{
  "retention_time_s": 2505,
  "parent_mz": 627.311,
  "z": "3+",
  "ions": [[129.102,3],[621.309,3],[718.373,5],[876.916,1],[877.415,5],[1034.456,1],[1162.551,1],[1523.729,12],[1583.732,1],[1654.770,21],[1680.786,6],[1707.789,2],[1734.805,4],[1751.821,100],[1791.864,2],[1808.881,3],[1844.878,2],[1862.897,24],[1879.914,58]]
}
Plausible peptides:
1) KPMSQMRMATPMLMRA (prob. 90%)
Modified residues: none | Elemental formula: C77H138N24O20S5 | Cleavages seen: 4 of 15 | Measured neutral mass: 1878.911 Da
Fragment matches:
621.309	parent-H2O+++
718.373	y6
1162.551	b10
1523.729	y13
1654.770	y14
1734.805	y15-NH3
1751.821	y15
1879.914	parent

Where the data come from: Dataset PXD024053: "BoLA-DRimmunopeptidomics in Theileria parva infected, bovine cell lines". Sample species: Bos taurus. These peptides were analyzed without prior protease digestion.